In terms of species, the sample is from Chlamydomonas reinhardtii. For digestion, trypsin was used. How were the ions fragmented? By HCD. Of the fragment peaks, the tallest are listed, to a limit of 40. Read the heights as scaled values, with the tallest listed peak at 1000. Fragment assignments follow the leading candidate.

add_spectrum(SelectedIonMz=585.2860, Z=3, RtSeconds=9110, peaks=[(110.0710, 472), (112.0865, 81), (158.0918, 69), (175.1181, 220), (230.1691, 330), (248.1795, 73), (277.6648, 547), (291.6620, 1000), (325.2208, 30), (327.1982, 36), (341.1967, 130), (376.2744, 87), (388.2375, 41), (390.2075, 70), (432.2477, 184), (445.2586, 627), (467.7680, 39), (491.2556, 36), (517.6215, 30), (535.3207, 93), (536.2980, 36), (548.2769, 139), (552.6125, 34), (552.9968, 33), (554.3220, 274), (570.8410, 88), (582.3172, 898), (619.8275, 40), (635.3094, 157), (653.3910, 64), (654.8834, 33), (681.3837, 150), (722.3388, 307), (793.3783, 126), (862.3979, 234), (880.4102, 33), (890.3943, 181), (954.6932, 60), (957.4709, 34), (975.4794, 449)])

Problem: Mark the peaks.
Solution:
| m/z | ion |
|---|---|
| 175.12 | y1 |
| 390.21 | y4 |
| 491.26 | y5 |
| 548.28 | y6 |
| 635.31 | y7 |
| 722.34 | y8 |
| 793.38 | y9 |
| 388.24 | b2 |
| 445.26 | b3 |
| 582.32 | b4 |
| 291.66 | b4++ |
| 681.38 | b5 |
| 341.20 | b5++ |
| 158.09 | y1-NH3 |
| 862.40 | y10-H3PO4 |
| 975.48 | y11-H3PO4 |
| 432.25 | b7-H3PO4++ |
| 467.77 | b8-H3PO4++ |
| 554.32 | a4 |
| 653.39 | a5 |
| 110.07 | imm H |
| 112.09 | imm R-NH3 |
| 230.17 | tag ion |

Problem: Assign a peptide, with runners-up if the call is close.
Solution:
#1 (+229.16)-TGGHVLS(+79.97)ASSGTGASR	firm, 99%

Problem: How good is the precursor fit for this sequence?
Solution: m/z (calc) = 585.2859; error = +0.2 ppm.